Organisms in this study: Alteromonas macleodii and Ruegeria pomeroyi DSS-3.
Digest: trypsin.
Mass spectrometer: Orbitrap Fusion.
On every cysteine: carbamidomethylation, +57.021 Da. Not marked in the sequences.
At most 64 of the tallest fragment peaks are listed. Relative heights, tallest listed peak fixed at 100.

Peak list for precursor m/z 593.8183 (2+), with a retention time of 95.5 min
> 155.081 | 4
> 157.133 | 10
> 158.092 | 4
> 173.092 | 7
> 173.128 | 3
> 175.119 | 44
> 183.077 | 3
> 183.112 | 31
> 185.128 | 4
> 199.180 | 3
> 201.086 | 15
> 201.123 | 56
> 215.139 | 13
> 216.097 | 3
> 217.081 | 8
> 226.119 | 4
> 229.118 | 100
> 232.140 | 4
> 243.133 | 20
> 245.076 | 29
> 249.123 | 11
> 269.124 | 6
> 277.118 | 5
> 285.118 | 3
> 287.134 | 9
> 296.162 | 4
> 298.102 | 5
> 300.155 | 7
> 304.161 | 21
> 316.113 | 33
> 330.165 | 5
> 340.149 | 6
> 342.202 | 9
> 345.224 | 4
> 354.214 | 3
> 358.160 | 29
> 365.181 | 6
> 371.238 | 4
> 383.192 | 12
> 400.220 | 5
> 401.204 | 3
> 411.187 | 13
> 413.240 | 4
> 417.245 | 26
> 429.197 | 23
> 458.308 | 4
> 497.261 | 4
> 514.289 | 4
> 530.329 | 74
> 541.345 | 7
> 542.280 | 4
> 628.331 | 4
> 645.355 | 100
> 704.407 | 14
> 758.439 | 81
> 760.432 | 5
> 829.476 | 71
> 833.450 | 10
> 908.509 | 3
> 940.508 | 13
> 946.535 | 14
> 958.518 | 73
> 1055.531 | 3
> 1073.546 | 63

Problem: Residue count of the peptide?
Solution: Residue count: 10.

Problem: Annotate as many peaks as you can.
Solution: 175.119 -> y1 +R, 304.161 -> y2 +E, 417.245 -> y3 +I, 530.329 -> y4 +L, 645.355 -> y5 +D, 758.439 -> y6 +L, 829.476 -> y7 +A, 958.518 -> y8 +E, 1073.546 -> y9 +D, 229.118 -> b2 +LD, 358.160 -> b3 +E, 429.197 -> b4 +A, 542.280 -> b5 +L, 158.092 -> y1-NH3, 287.134 -> y2-NH3, 400.220 -> y3-NH3, 628.331 -> y5-NH3, 940.508 -> y8-H2O, 1055.531 -> y9-H2O, 340.149 -> b3-H2O, 411.187 -> b4-H2O, 201.123 -> a2, 330.165 -> a3, 401.204 -> a4, 514.289 -> a5, 157.133 -> internal-AL-CO, 173.092 -> internal-EA-CO, 183.077 -> internal-EA-H2O, 185.128 -> internal-AL, 201.086 -> internal-EA, 215.139 -> internal-IE-CO, 217.081 -> internal-DE-CO, 243.133 -> internal-IE, 245.076 -> internal-DE, 298.102 -> internal-DEA-H2O, 300.155 -> internal-ALD, 316.113 -> internal-DEA, 342.202 -> internal-LDL, 413.240 -> internal-ALDL

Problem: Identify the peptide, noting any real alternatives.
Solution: LDEALDLIER, probability 0.99

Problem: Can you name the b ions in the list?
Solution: b2, b3, b4 and b5.